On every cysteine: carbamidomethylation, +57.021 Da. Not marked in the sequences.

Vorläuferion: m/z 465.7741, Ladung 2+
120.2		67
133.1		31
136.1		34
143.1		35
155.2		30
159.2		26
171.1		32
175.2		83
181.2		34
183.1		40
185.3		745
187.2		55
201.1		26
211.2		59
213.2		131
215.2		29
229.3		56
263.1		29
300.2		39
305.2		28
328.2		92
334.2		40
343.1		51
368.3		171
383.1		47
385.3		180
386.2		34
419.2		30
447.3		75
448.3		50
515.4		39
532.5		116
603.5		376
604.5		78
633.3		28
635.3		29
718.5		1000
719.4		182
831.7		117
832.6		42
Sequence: VIDAFPIR
Confidence in the match: 99%
Chemical formula: C44H71N11O11
Calculated monoisotopic mass: 929.5335 Da
Precursor mass error: +0.2 ppm
Protein match: DNA gyrase subunit A (gyrA, Q9RT53)
Taxon: Deinococcus radiodurans
Neutral mass: 929.534 Da
Marked peaks:
- 120.2: imm. F
- 175.2: y1
- 185.3: a2
- 213.2: b2
- 300.2: a3
- 328.2: b3
- 368.3: y3-NH3
- 385.3: y3
- 386.2: y3 isotope
- 515.4: y4-NH3
- 532.5: y4
- 603.5: y5
- 604.5: y5 isotope
- 718.5: y6
- 719.4: y6 isotope
- 831.7: y7
- 832.6: y7 isotope

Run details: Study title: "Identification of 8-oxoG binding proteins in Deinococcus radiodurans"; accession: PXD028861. The sample comes from Deinococcus radiodurans R1 = ATCC 13939 = DSM 20539. Conditions of this sample: strain: R1 (ATCC 13939); material: whole-cell lysate; genotype: wild type; treatment: 8-oxoG-modified RNA bait; medium: TGY; time: harvested at OD600 0.8; extract: RNA affinity pull-down eluate. Enzyme: trypsin. For these spectra the fragmentation method was HCD. Fragment masses are of low resolution, good to about 0.5 m/z.